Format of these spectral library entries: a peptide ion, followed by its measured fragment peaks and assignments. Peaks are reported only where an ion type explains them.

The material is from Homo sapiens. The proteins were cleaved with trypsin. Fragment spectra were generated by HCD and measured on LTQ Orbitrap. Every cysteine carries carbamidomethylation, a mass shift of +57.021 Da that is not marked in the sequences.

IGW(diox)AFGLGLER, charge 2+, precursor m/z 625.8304
120.082	8	F immonium
175.120	10	y1
276.097	11	internal GW(diox)
347.138	14	internal GW(diox)A
389.184	39	b3
417.250	11	y3
474.271	37	y4
587.355	13	y5
644.377	100	y6
791.446	86	y7
862.484	65	y8
1063.529	11	y9-NH3
1080.549	10	y9
1137.574	65	y10
Confidence in the match: fairly confident

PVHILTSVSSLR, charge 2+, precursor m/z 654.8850
110.071	24	H immonium
169.134	9	a2
175.119	4	y1
197.129	3	b2
223.156	16	internal HI-CO
237.135	6	internal VH
251.151	20	internal HI
334.188	39	b3
364.236	4	internal HIL
419.278	5	a4
447.272	20	b4
462.267	4	y4
547.820	5	y10-H2O++
556.826	80	y10++
560.358	9	b5
606.361	6	y11++
645.881	6	p-H2O++
648.369	15	y6
661.408	3	b6
749.416	45	y7
844.491	3	y8-H2O
862.500	100	y8
975.584	58	y9
1112.642	15	y10
Confidence in the match: confident